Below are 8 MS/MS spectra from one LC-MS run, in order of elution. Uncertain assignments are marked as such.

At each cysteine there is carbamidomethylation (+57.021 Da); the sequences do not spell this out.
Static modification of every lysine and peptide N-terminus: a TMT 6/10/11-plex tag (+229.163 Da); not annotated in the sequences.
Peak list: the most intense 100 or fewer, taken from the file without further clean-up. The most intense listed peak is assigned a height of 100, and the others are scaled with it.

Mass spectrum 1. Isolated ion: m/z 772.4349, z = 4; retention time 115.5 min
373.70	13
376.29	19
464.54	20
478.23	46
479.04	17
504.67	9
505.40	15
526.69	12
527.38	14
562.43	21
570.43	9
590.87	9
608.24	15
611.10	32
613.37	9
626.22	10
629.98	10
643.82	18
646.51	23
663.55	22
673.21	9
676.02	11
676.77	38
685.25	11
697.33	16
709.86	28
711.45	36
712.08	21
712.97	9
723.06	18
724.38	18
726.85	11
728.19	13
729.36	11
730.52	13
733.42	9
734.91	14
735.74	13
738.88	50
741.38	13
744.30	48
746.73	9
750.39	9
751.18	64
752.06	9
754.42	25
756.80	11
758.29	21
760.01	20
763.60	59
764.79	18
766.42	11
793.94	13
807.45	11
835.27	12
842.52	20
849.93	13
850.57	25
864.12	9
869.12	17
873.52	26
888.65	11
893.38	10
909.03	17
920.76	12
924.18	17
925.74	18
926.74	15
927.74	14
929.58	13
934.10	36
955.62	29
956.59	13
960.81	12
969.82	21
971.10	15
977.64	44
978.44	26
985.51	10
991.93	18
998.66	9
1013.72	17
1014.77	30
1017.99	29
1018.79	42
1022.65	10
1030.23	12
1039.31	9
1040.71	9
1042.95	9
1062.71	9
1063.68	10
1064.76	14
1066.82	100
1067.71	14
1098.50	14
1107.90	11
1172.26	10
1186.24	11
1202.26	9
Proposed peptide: ASKPLPPAPAPDEYLVSPITGEK with a sodium ion in place of a proton (+21.982 Da); the site is not settled
Posterior probability: 0.90
Protein: Splicing factor 3A subunit 1 (SF3A1, Q15459)
Annotation:
- 376.29: y1
- 478.23: b5(2+)
- 505.40: y2
- 562.43: y3
- 611.10: b8(2+)
- 663.55: y4
- 744.30: y11(2+)
- 842.52: b4
- 849.93: y13(2+)
- 873.52: y6
- 934.10: y15(2+)
- 955.62: b5
- 956.59: b5 iso1
- 969.82: y16(2+)
- 1014.77: b15(2+)
- 1066.82: y18(2+)
- 1107.90: b17(2+)

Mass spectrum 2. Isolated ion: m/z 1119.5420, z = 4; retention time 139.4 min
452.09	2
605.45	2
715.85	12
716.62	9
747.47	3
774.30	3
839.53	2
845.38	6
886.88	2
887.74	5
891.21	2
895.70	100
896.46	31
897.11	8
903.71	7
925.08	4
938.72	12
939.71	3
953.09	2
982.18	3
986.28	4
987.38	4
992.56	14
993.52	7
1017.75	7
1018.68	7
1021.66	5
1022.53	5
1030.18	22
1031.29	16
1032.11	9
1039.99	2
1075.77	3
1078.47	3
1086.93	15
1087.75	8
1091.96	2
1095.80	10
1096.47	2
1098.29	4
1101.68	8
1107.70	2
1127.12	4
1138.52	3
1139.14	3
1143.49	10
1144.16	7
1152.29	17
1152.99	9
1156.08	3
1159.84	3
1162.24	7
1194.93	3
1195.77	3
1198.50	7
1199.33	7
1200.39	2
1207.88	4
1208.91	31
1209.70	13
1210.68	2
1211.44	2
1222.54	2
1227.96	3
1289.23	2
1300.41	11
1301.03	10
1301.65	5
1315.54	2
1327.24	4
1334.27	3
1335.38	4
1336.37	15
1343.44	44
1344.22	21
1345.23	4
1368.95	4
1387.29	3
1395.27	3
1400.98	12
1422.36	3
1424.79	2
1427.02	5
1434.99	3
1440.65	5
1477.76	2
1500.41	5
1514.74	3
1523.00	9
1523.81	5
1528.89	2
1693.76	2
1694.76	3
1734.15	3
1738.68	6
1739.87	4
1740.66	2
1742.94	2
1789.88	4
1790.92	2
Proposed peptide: SNTGGQAFPQCVFDHWQILPGDPFDNSSRPSQVVAETR as its M+1 isotope
Posterior probability: 0.45
Also possible: SNTGGQAFPQCVFDHWQ[+0.9840]ILPGDPFDNSSRPSQVVAETR (0.15); SNTGGQAFPQ[+0.9840]CVFDHWQILPGDPFDNSSRPSQVVAETR (0.15); SNTGGQAFPQCVFDHWQILPGDPFDN[+0.9840]SSRPSQVVAETR (0.05); something unlisted (0.20)
Protein: Elongation factor 2 (EEF2, P13639)
Annotation, assuming the first:
- 715.85: y13(2+)
- 774.30: b6
- 845.38: b7
- 895.70: y16(2+)
- 938.72: b15(2+)
- 992.56: b8
- 993.52: b8 iso1
- 1030.18: y19(2+)
- 1086.93: y20(2+) or y28(3+)
- 1095.80: b17(2+)
- 1143.49: y21(2+)
- 1152.29: b18(2+)
- 1208.91: b19(2+)
- 1300.41: y23(2+)
- 1301.03: b33(3+)
- 1343.44: b22(2+)
- 1523.00: b25(2+)
- 1738.68: b14
- 1739.87: b14 iso1
- 1789.88: y16
- 1790.92: y16 iso1

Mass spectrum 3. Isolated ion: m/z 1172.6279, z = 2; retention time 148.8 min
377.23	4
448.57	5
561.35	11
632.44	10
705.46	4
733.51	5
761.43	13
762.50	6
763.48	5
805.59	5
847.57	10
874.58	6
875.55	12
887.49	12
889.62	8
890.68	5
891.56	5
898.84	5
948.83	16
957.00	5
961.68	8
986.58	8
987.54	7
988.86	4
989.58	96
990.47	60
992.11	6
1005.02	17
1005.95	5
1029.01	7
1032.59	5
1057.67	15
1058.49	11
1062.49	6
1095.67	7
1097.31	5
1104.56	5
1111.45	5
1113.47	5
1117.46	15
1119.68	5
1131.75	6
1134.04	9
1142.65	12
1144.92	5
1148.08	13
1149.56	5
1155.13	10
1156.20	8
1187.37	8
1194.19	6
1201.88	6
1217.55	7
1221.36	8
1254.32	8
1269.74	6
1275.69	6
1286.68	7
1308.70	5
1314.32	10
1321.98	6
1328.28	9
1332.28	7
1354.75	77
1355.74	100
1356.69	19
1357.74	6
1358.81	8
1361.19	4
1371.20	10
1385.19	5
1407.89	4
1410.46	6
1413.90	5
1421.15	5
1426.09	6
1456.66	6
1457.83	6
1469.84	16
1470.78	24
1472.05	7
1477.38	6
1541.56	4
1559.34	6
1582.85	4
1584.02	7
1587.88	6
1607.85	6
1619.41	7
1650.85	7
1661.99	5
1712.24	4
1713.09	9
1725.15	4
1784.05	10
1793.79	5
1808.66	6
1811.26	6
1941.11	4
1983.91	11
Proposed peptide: MSIAELDPSIAVGFFCK as its M+1 isotope
Posterior probability: 0.99
Formula: C101[13C]8H173N21[15N]2O29S2
Theoretical neutral mass: 2342.2420 Da
Protein: Cysteine protease ATG4B (ATG4B, Q9Y4P1)
Stretches of unproven order: P8-I10, G13-K17
Annotation:
- 561.35: b3
- 632.44: b4
- 733.51: a5
- 761.43: b5
- 762.50: b5 iso1
- 847.57: y13-H2O(2+)
- 874.58: b6
- 887.49: y5
- 948.83: y15(2+)
- 961.68: a7
- 986.58: y6
- 989.58: b7
- 990.47: b7 iso1
- 992.11: y16(2+)
- 1057.67: y7
- 1058.49: y7 iso1
- 1286.68: b10
- 1354.75: y10
- 1357.74: b11
- 1469.84: y11
- 1582.85: y12

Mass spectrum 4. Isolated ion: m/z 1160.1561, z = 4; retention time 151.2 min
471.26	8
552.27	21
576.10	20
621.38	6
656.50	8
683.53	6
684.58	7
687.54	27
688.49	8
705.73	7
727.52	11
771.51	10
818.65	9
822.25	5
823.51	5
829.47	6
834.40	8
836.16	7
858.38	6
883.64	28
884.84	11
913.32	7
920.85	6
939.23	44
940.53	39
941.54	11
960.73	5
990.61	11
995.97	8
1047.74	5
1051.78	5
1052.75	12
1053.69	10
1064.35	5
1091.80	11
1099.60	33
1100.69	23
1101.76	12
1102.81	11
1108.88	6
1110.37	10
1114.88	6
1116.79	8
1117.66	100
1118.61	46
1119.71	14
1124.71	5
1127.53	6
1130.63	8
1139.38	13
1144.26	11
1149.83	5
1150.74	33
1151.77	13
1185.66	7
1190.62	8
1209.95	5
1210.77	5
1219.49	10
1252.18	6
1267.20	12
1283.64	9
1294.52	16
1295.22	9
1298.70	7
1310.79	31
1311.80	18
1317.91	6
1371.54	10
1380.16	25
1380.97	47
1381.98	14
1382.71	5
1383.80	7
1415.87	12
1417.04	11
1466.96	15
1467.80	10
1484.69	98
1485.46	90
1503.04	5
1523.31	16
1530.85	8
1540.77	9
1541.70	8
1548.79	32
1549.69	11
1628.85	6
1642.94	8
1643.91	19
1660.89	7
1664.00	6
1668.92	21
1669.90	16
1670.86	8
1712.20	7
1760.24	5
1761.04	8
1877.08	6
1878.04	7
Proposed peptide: LFYYIAVSLLPHETLLEIEN[+0.9840]AVESGRALLPILQWHK as its M+2 isotope
Posterior probability: 0.55
Also possible: something unlisted (0.45)
Annotation:
- 576.10: y7(2+)
- 939.23: b14(2+) or y14(2+)
- 940.53: y5
- 941.54: y5 iso1
- 1099.60: b7
- 1100.69: b7 iso1
- 1116.79: b17(2+)
- 1150.74: y7
- 1151.77: y7 iso1
- 1267.20: y20(2+)
- 1295.22: b20(2+)
- 1380.16: b22(2+) or y22(2+)
- 1628.85: b12-H2O
- 1642.94: y12-H2O
- 1643.91: y12-NH3
- 1660.89: y12
- 1668.92: y27(2+)

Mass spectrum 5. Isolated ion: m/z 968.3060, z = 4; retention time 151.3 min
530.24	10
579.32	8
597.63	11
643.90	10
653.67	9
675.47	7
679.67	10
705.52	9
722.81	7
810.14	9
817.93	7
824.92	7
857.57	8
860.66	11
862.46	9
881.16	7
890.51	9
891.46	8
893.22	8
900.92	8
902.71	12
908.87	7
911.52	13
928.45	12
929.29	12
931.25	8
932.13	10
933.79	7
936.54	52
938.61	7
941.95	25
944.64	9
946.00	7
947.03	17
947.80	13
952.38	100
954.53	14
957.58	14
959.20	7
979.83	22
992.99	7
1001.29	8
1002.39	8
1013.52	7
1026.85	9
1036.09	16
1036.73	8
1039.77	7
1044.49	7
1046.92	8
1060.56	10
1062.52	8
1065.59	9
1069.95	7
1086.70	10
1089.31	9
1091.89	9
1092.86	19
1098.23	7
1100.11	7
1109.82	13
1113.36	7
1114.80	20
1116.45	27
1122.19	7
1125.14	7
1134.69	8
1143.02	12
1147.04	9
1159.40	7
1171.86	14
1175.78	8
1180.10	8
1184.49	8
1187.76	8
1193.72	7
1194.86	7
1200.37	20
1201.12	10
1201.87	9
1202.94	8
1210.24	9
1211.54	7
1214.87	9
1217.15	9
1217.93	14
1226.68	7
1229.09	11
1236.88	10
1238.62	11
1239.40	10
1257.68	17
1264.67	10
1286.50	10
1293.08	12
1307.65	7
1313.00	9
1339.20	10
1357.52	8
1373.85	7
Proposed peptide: EGNASGVSLLEALDTILPPTRPTDKPLRLPLQ
Posterior probability: 0.90
Formula: C167[13C]8H295N43[15N]2O52
Theoretical neutral mass: 3869.2032 Da
Protein: Elongation factor 1-alpha 2 (EEF1A2, Q05639)
Peptide ends: one end was not made by the enzyme
Stretches of unproven order: E1-N3, A4-L9, L10-E11, A12-T15, L17-D24, K25-Q32
Annotation:
- 530.24: b3
- 597.63: y8(2+)
- 1036.09: y16(2+)
- 1044.49: b9
- 1092.86: y17(2+)
- 1175.78: y8-H2O
- 1193.72: y8
- 1293.08: y21(2+)
- 1339.20: b24(2+)

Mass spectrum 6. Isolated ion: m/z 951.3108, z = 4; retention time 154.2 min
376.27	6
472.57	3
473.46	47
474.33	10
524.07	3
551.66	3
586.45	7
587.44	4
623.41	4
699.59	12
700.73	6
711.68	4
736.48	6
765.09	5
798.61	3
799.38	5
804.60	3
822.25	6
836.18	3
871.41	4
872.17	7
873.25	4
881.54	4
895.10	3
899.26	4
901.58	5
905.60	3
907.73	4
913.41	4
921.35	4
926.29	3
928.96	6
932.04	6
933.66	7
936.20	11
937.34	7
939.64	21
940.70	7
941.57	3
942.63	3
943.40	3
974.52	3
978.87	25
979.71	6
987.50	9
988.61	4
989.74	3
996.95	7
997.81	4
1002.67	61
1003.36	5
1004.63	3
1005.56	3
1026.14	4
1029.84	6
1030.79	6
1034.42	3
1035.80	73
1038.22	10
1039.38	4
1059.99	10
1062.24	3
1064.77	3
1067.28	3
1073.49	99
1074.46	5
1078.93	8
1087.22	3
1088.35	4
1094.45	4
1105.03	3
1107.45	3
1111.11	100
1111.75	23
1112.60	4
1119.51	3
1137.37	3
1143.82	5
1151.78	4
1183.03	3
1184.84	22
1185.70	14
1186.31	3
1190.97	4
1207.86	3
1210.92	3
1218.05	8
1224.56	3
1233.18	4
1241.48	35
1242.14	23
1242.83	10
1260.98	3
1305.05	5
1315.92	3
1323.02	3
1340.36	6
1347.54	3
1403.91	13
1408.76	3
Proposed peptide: N[+0.9840]DEELNKLLGGVTIAQGGVLPNIQAVLLPK
Posterior probability: 0.50
Also possible: NDEELN[+0.9840]KLLGGVTIAQGGVLPNIQAVLLPK (0.30); something unlisted (0.20)
Annotation, assuming the first:
- 473.46: y2
- 474.33: y2 iso1
- 586.45: y3
- 699.59: y4
- 700.73: y4 iso1
- 798.61: y5
- 978.87: b14(2+)
- 1111.11: y8
- 1184.84: b19(2+)
- 1241.48: b20(2+)
- 1242.14: y23-H2O(2+)

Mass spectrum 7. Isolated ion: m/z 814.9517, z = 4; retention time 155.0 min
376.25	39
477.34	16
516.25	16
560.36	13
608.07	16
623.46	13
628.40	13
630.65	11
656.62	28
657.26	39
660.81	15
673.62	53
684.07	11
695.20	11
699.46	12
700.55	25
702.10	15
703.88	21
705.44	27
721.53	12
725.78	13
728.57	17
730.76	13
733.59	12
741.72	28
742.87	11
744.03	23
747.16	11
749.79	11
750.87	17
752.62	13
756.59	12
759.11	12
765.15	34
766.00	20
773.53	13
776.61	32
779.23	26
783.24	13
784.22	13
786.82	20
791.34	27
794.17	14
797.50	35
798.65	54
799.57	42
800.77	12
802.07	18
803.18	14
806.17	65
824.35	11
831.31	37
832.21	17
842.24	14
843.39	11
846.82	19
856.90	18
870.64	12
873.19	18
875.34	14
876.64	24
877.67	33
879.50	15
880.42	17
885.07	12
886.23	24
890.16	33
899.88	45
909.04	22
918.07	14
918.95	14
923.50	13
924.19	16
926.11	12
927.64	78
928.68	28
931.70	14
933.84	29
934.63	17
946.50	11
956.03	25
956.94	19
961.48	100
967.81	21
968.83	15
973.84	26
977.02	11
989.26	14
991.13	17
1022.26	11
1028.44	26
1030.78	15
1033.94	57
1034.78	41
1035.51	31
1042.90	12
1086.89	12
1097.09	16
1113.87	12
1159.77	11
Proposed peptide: QEAFLLNEDLGDSLDSVEALLKK plus a sodium ion in place of a proton (+21.982 Da), site not determined
Posterior probability: 0.90
Protein: Spectrin alpha chain, non-erythrocytic 1 (SPTAN1, Q13813)
Annotation:
- 376.25: y1
- 673.62: y8(2+)
- 705.44: b4
- 733.59: y2
- 798.65: y10(2+)
- 831.31: b13(2+)
- 842.24: y11(2+)
- 899.88: y12(2+)
- 1030.78: y5
- 1159.77: y6

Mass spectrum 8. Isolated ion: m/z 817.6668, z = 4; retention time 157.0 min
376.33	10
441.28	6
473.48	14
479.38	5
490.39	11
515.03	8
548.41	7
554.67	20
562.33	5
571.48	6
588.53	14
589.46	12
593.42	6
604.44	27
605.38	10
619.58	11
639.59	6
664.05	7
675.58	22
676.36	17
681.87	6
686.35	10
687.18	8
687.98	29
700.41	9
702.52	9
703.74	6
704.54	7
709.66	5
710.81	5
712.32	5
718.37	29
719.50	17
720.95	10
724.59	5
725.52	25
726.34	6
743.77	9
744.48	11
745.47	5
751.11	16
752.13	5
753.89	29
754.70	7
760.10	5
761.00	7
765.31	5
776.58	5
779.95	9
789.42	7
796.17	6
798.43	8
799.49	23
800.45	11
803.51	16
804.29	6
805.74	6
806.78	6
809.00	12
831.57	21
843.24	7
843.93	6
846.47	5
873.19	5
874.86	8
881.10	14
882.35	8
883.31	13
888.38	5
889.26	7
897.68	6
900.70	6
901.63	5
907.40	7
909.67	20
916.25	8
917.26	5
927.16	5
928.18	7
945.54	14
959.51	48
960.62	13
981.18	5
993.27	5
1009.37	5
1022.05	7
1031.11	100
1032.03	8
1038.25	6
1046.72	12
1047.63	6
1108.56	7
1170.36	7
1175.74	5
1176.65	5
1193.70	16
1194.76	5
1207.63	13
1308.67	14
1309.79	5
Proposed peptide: DQFPEVYVPTVFENYIADIEVDGK, carrying a sodium ion in place of a proton (+21.982 Da) at an undetermined site
Posterior probability: 0.90
Protein: Rho-related GTP-binding protein RhoC (RHOC, P08134)
Annotation:
- 376.33: y1
- 473.48: b2 or b6(2+)
- 548.41: y3
- 700.41: b4-NH3
- 744.48: y11(2+)
- 776.58: y5
- 809.00: y12(2+)
- 846.47: b5
- 945.54: b6
- 1031.11: y16(2+)
- 1108.56: b7
- 1193.70: y9-NH3
- 1194.76: y9-NH3 iso1
- 1207.63: b8

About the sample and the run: This sample is of Homo sapiens origin. Protease for the digest: trypsin. MS2 spectra: CID, acquired on Orbitrap Fusion Lumos. Fragments were measured at unit resolution, so match them within 0.5 m/z.